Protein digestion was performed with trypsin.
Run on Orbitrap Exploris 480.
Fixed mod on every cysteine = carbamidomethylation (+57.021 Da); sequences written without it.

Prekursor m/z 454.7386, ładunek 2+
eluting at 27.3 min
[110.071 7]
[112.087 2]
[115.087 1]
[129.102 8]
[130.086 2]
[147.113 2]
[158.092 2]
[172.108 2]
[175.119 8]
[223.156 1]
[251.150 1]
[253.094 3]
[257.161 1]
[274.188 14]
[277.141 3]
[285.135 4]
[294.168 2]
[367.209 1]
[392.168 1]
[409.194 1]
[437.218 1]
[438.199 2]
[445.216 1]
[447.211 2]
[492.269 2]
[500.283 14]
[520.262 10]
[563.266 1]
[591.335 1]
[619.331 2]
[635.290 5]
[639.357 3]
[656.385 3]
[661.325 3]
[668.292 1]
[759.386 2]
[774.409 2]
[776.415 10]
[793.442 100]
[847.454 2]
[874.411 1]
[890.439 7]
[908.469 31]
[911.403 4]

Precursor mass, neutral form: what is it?
It is 907.463 Da, since (m/z − 1.00728) × 2 gives that value.

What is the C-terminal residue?
Arginine, written R.

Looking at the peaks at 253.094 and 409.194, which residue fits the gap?
A residue mass of 156.101, that of arginine (R), matches the observed gap of 156.100.

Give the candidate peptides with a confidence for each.
DHRPEVR
P(correct): 98%

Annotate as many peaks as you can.
y6 (793.442), precursor (908.469), y2 (274.188), y4 (500.283), y6-NH3 (776.415), HRPE internal (520.262), y1 (175.119), imm H (110.071), b5 (635.290), y5-NH3 (639.357), b2 (253.094), y5 (656.385), HR internal (294.168), imm R-NH3 (112.087), y1-NH3 (158.092), b3-NH3 (392.168), b3 (409.194), y2-NH3 (257.161)

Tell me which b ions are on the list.
b2, b3 and b5.

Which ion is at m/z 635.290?
m/z 635.290, ion b5, the first 5 residues (DHRPE), charge 1+.

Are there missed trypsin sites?
Zero missed sites.

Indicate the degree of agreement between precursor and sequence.
The mass error is +0.3 ppm, as the calculated m/z is 454.7385.